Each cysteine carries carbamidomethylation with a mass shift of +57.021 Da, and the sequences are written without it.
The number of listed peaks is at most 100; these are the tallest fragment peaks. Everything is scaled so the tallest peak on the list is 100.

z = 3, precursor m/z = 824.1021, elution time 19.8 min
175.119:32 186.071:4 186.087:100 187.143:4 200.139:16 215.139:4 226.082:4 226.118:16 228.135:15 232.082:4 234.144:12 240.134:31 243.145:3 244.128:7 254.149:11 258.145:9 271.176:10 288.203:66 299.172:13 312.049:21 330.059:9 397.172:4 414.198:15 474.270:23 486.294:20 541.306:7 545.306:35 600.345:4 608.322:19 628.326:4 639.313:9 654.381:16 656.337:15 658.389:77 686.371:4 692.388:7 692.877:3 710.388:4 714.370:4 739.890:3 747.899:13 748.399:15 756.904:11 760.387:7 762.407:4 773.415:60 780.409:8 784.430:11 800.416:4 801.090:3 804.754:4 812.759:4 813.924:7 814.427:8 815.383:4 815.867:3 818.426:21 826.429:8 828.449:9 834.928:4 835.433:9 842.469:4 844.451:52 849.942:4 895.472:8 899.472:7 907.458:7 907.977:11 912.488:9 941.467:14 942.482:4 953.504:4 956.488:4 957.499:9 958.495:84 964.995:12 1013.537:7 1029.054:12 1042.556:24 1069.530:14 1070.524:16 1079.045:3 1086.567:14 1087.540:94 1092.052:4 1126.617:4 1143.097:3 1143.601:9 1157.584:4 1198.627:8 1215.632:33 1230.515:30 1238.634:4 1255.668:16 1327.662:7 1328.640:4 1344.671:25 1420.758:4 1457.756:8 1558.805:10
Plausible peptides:
1) ANLDKNKQTLEKENADLAGELR	almost certain, 99%
PTMs: none
Calculated monoisotopic mass: 2469.2823 Da
Precursor error: +0.9 ppm
Share of listed intensity explained: 77%
Cleavages seen: 19 of 21
From protein: Myosin-11 (MYH11, P35749)
Position in protein: 1220-1241
Taxon: Homo sapiens
Precursor neutral mass: 2469.284 Da
Interpreted peaks:
  175.119 y1
  288.203 y2
  474.270 y4
  545.306 y5
  658.389 y6
  773.415 y7
  844.451 y8
  958.495 y9
  1087.540 y10
  1215.632 y11
  608.322 y11²⁺
  1344.671 y12
  1457.756 y13
  1558.805 y14
  907.977 y16²⁺
  964.995 y17²⁺
  1029.054 y18²⁺
  1086.567 y19²⁺
  1143.097 y20²⁺
  762.407 y20³⁺
  186.087 b2
  299.172 b3
  414.198 b4
  656.337 b6
  784.430 b7
  912.488 b8
  1013.537 b9
  1126.617 b10
  1255.668 b11
  692.388 b12²⁺
  756.904 b13²⁺
  813.924 b14²⁺
  1092.052 b20²⁺
  941.467 y9-NH3
  1069.530 y10-H2O
  834.928 y15-H2O²⁺
  899.472 y16-NH3²⁺
  956.488 y17-NH3²⁺
  397.172 b4-NH3
  639.313 b6-NH3
  895.472 b8-NH3
  1238.634 b11-NH3
  747.899 b13-H2O²⁺
  748.399 b13-NH3²⁺
  271.176 a3
  818.426 precursor-NH3³⁺
  187.143 internal TL-CO
  200.139 internal NL-CO
  215.139 internal TL
  228.135 internal NL
  240.134 internal EK-H2O
  243.145 internal KN
  244.128 internal DK
  258.145 internal EK
  814.427 b14²⁺ isotope
  1143.601 y20²⁺ isotope

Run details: Sample species: Homo sapiens. Sample conditions: material: lung tissue; clinical group: lung squamous cell carcinoma tumor; method: label-free LC-MS/MS, Q Exactive, basic reversed-phase fractionation; fraction: bRPLC fraction 05. Proteolysis: trypsin. Acquired with HCD fragmentation.